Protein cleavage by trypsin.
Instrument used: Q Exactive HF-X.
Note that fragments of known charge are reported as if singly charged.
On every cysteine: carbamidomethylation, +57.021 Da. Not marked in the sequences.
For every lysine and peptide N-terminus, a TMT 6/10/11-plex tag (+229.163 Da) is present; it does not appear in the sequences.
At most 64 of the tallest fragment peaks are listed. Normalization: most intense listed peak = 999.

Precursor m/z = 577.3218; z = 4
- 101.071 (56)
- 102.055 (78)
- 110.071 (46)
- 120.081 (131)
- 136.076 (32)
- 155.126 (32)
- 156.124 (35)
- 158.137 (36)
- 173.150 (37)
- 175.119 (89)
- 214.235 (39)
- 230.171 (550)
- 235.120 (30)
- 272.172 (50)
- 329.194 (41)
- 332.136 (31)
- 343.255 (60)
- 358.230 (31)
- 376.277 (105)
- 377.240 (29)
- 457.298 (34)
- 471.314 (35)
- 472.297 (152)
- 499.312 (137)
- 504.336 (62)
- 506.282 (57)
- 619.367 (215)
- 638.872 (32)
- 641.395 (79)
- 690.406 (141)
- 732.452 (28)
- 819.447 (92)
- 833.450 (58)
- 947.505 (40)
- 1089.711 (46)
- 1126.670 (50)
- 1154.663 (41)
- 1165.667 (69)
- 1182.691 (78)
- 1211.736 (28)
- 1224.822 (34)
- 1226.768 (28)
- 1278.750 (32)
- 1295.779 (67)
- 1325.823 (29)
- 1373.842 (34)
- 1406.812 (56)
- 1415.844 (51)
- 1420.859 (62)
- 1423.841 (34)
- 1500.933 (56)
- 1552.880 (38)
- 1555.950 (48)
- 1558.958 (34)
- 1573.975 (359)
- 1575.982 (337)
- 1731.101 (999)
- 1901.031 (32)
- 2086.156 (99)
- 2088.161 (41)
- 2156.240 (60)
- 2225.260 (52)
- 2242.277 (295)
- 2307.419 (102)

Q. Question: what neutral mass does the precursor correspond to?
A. First m/z − 1.00728, then × 4: 2305.258 Da.

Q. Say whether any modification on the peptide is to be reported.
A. Yes. Reportable: oxidation on M10.

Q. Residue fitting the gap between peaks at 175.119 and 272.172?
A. Subtraction gives 97.053, which matches the residue mass of proline (P) (97.053).

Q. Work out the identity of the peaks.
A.
- 175.119: y_1 +R
- 272.172: y_2 +P
- 499.312: y_4 +AR
- 343.255: b_1 +I
- 472.297: b_2 +E
- 619.367: b_3 +F
- 690.406: b_4 +A
- 819.447: b_5 +E
- 947.505: b_6 +Q
- 1182.691: y_8-CH4SO
- 1295.779: y_9-CH4SO
- 1423.841: y_10-CH4SO
- 1552.880: y_11-CH4SO
- 101.071: imm. Q
- 102.055: imm. E
- 120.081: imm. F
- 230.171: tag ion

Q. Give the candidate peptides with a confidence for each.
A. IEFAEQINKM[Oxidation]EARPR
Certainty: near certain, 99%

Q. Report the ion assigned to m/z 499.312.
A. The peak at m/z 499.312 is y_4: the last 4 residues (ARPR), charge 1+.